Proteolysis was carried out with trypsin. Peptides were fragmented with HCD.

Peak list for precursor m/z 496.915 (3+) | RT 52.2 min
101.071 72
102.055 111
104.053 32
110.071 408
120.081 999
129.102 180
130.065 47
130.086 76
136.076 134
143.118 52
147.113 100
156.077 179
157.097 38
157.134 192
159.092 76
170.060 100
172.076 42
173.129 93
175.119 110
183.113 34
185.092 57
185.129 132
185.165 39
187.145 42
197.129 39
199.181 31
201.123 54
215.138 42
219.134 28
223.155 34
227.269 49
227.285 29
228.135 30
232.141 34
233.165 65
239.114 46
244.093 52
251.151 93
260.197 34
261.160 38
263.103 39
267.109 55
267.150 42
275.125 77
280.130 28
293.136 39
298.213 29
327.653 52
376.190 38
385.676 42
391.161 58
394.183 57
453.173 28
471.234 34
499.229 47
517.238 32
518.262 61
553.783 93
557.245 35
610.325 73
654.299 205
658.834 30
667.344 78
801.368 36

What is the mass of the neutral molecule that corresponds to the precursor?
1487.723 Da = 3 × (m/z − 1.00728).

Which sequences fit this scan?
LALFDQFPYTHH (99%)

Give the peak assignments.
120.081 imm. F, 110.071 imm. H, 654.299 y5, 157.134 a2, 156.077 y1, 136.076 imm. Y, 185.129 b2, 275.125 y2-H2O, 101.071 imm. Q, 233.165 LF-CO internal, 391.161 FDQ internal, 394.183 y3, 327.653 y5²⁺, 244.093 DQ internal, 499.229 PYTH internal, 239.114 TH internal, 293.136 y2, 263.103 FD internal, 261.160 LF internal, 376.190 LFD internal, 801.368 y6, 557.245 y4, 298.213 b3

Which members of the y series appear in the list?
y1, y2, y3, y4, y5 and y6.

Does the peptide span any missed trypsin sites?
There are none.

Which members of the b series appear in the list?
b2 and b3.